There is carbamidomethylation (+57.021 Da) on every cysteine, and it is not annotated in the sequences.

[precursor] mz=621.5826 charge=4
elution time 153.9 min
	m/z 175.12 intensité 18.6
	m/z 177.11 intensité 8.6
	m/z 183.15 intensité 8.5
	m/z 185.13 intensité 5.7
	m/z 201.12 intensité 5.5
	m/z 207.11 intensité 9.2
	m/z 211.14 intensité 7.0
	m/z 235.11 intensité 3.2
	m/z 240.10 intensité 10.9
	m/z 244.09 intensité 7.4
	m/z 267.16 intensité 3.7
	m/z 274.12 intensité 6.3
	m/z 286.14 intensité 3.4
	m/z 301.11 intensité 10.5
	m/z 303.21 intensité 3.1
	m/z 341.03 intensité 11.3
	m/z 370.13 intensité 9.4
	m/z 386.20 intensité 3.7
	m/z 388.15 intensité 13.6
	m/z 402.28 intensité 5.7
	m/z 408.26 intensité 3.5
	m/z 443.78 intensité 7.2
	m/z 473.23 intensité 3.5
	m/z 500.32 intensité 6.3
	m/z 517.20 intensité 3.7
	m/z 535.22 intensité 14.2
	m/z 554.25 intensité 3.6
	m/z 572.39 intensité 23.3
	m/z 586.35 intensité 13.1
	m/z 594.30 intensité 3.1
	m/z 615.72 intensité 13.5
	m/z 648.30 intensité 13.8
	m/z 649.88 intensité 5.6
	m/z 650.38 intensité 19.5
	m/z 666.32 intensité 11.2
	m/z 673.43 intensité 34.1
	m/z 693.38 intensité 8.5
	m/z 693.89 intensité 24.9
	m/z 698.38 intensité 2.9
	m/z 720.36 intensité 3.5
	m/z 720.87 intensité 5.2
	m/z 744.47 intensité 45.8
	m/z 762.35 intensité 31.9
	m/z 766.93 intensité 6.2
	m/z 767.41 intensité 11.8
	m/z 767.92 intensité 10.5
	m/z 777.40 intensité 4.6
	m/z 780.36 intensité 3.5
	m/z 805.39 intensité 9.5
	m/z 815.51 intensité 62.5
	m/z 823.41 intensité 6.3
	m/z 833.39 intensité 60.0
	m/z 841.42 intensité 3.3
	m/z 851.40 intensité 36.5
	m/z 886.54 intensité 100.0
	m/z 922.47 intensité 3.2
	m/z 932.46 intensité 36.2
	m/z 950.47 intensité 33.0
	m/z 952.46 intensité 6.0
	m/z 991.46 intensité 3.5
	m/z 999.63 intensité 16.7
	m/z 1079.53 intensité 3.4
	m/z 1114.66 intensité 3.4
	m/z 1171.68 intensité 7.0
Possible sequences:
1. EQASHLGGAVFSGAGN(+0.98)IAAATGLVKR, probability 98%
Theoretical neutral mass: 2482.2928 Da
Bonds covered: 17 of 25
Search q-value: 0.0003
Measured neutral mass: 2482.301 Da
Order taken from the database: E1-L6, G13-A14, G22-L23
Labelled peaks: 175.12: y1 | 185.13: internal IA | 207.11: internal FS-CO | 235.11: internal FS | 240.10: b2-H2O | 244.09: internal AGN(+0.98) | 286.14: internal GN(+0.98)I | 301.11: internal GAGN(+0.98) | 303.21: y2 | 402.28: y3 | 408.26: y8(2+) | 443.78: y9(2+) | 500.32: y10(2+) | 535.22: b5-H2O | 572.39: y5 | 586.35: y12(2+) | 648.30: b6-H2O | 650.38: y14(2+) | 666.32: b6 | 673.43: y6 | 693.89: y15(2+) | 744.47: y7 | 762.35: b8-H2O | 767.41: y16(2+) | 780.36: b8 | 815.51: y8 | 823.41: a9 | 833.39: b9-H2O | 851.40: b9 | 886.54: y9 | 922.47: a10 | 932.46: b10-H2O | 950.47: b10 | 999.63: y10 | 1079.53: b11-H2O | 1114.66: y11 | 1171.68: y12

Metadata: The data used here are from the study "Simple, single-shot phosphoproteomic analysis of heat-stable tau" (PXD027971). The study's record names Macaca mulatta and Rattus norvegicus. The sample: material: dorsolateral prefrontal cortex; time: 25.3 years of age; age group: aged; extract: heat-stable fraction, total lysate (unenriched). Protein digestion was performed with trypsin. The peptides were measured on Q Exactive.